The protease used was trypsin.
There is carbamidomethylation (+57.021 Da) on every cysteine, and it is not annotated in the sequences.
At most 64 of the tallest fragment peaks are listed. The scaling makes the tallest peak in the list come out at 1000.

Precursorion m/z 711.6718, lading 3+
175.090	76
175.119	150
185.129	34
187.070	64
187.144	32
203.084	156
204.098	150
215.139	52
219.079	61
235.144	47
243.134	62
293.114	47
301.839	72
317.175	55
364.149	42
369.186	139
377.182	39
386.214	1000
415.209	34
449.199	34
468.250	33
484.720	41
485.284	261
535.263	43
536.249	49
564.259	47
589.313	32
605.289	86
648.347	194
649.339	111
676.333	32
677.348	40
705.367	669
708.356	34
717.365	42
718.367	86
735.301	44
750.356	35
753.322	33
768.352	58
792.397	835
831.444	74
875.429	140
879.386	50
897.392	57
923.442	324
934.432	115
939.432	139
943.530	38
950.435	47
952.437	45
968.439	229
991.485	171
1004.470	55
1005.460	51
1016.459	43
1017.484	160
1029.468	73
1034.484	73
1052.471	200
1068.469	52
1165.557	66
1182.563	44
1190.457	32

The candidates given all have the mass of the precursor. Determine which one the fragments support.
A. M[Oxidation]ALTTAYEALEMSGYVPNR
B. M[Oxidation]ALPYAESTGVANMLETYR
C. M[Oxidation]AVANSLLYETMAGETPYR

Best fit: A
b and y ions matched in the spectrum: 14 for A, 3 for B and 2 for C.

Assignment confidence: 99%
Peak labels: 386.214 is y3 | 792.397 is y7 | 705.367 is y6 | 923.442 is y8 | 485.284 is y4 | 968.439 is b9 | 1052.471 is y9 | 648.347 is y5 | 175.119 is y1 | 369.186 is y3-NH3 | 605.289 is b6 | 1034.484 is y9-H2O | 1165.557 is y10 | 243.134 is internal LE | 219.079 is b2 | 768.352 is b7 | 897.392 is b8 | 215.139 is internal LT | 879.386 is b8-H2O | 293.114 is internal YE | 950.435 is b9-H2O | 364.149 is internal AYE | 750.356 is b7-H2O | 415.209 is b4-H2O | 185.129 is internal AL | 468.250 is y4-NH3 | 187.144 is internal LT-CO